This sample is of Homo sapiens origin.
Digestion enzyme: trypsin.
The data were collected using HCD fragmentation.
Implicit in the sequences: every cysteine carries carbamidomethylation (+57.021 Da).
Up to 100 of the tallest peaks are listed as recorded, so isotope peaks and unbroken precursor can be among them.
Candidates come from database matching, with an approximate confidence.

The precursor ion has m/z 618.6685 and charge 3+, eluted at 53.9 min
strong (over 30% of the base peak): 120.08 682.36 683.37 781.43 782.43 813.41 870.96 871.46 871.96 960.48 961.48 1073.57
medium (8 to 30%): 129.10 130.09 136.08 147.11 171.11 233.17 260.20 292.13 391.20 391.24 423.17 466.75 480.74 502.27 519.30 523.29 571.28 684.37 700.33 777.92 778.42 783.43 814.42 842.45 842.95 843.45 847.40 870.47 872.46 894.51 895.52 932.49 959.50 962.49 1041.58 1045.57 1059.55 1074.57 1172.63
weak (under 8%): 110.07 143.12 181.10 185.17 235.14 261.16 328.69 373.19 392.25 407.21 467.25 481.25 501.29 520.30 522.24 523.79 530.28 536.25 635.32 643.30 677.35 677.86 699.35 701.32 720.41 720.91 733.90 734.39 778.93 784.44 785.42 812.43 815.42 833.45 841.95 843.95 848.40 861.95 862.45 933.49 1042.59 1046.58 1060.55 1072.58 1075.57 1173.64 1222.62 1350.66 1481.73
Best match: LGEDRIQ[Deamidated]FLVYQMLK
Posterior probability: 99%
Calculated monoisotopic mass: 1852.9757 Da
Explained intensity: 85%
Bond coverage: 13 of 14
From protein: Mitogen-activated protein kinase 12 (MAPK12, P53778)
Position in protein: 125-139
Neutral mass: 1852.984 Da
Order not fixed by the main ion series: I6-Q7
Assigned peaks: 120.08 = immonium F, 129.10 = y1-H2O, 130.09 = y1-NH3, 136.08 = immonium Y, 143.12 = a2, 147.11 = y1, 171.11 = b2, 233.17 = FL-CO internal, 260.20 = y2, 261.16 = FL internal, 292.13 = YQ internal, 373.19 = QML internal, 391.20 = VYQ internal, 391.24 = y3, 407.21 = b7²⁺, 423.17 = YQM internal, 480.74 = b8²⁺, 481.25 = b8²⁺ 13C, 501.29 = y4-H2O, 502.27 = y4-NH3, 519.30 = y4, 520.30 = y4 13C, 522.24 = VYQM internal, 523.29 = FLVY internal, 536.25 = YQML internal, 571.28 = b5, 682.36 = y5, 683.37 = y5 13C, 684.37 = y5 13C2, 720.41 = y11²⁺, 777.92 = y12²⁺, 778.42 = y12²⁺ 13C, 778.93 = y12²⁺ 13C2, 781.43 = y6, 782.43 = y6 13C, 783.43 = y6 13C2, 784.44 = y6 13C3, 785.42 = a7, 813.41 = b7, 814.42 = b7 13C, 815.42 = b7 13C2, 833.45 = y13-H2O²⁺, 842.45 = y13²⁺, 842.95 = y13²⁺ 13C, 843.45 = y13²⁺ 13C2, 843.95 = y13²⁺ 13C3, 861.95 = y14-H2O²⁺, 862.45 = y14-H2O²⁺ 13C, 870.96 = y14²⁺, 871.46 = y14²⁺ 13C, 871.96 = y14²⁺ 13C2, 872.46 = y14²⁺ 13C3, 894.51 = y7, 895.52 = y7 13C, 932.49 = a8, 933.49 = a8 13C, 960.48 = b8, 961.48 = b8 13C, 962.49 = b8 13C2, 1041.58 = y8, 1042.59 = y8 13C, 1045.57 = a9, 1046.58 = a9 13C, 1073.57 = b9, 1074.57 = b9 13C, 1075.57 = b9 13C2, 1172.63 = b10, 1173.64 = b10 13C